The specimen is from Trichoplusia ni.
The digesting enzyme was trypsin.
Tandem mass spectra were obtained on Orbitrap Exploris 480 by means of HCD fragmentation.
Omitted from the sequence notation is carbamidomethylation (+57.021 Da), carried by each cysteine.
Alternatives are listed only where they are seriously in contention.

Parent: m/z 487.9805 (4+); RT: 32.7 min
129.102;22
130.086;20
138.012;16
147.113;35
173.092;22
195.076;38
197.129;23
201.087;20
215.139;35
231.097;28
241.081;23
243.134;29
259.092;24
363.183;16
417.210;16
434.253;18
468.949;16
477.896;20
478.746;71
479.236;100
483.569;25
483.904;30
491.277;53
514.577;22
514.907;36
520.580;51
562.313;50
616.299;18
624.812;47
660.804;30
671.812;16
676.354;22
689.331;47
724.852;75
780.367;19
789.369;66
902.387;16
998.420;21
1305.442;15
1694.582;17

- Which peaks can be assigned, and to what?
  147.113 (y1+ +K), 434.253 (y3+ +MR), 491.277 (y4+ +G), 562.313 (y5+ +A), 676.354 (y6+ +N), 624.812 (y11++), 689.331 (y12++ +E), 724.852 (y13++ +A), 483.569 (y13+++), 789.369 (y14++ +E), 259.092 (b2+ +EE), 129.102 (y1-H2O+), 130.086 (y1-NH3+), 616.299 (y11-NH3++), 780.367 (y14-H2O++), 241.081 (b2-H2O+), 231.097 (a2+), 173.092 (int(EA-CO)), 201.087 (int(EA)), 215.139 (int(EI-CO)), 243.134 (int(EI)), 483.904 (y13+++ iso1)

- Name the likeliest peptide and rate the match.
  EEIEAETRGEENAGMRK (99%)

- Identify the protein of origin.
  DNA replication licensing factor MCM6 (LOC113495298, A0A7E5VN70), residues 723 to 739.